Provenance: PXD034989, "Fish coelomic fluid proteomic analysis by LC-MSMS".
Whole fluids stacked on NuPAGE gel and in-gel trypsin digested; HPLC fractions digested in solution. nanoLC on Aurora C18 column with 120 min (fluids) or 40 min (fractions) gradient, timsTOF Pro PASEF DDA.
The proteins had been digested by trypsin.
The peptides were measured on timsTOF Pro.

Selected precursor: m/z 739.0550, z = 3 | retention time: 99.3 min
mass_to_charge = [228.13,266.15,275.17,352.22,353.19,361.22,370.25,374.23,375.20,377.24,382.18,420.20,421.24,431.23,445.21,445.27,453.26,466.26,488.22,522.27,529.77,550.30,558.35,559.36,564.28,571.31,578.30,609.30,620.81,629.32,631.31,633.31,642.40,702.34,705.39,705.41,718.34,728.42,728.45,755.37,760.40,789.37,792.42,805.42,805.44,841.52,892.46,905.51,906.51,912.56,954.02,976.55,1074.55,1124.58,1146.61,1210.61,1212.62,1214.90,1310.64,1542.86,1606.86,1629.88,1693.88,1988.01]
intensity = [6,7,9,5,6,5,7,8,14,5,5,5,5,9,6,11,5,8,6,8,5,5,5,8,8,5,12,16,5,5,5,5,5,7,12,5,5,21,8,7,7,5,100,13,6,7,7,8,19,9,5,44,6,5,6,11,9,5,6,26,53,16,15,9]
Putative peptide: NIFFSPVSISM[Oxidation]ALSM[Oxidation]LAVGAK
Conf.: 0.99
Modified residues: oxidation on M11 and oxidation on M15 | Calculated monoisotopic mass: 2214.1428 Da | Mass error: +0.1 ppm | Explained intensity: 61% | Bonds covered: 15 of 20 | Source protein: Alpha-1-antitrypsin homolog (LOC113063022, A0A6P6LYM8) | Precursor neutral mass: 2214.143 Da | Residues whose order the peaks leave open: N1-I2, P6-V7, S10-M11, G19-K21
Labelled peaks: 275.17 (y3 +GAK), 374.23 (y4 +V), 445.27 (y5 +A), 558.35 (y6 +L), 705.39 (y7 +M[Oxidation]), 792.42 (y8 +S), 905.51 (y9 +L), 453.26 (y9²⁺), 976.55 (y10 +A), 1210.61 (y12 +SM[Oxidation]), 1606.86 (y16), 1693.88 (y17 +S), 1988.01 (y19 +FF), 228.13 (b2 +NI), 375.20 (b3 +F), 522.27 (b4 +F), 609.30 (b5 +S), 805.42 (b7 +PV), 892.46 (b8 +S), 1310.64 (b12), 728.42 (y8-CH4SO), 1146.61 (y12-CH4SO), 1629.88 (y17-CH4SO), 1074.55 (b10-H2O), 431.23 (internal FSPV), 631.31 (internal PVSISM[Oxidation])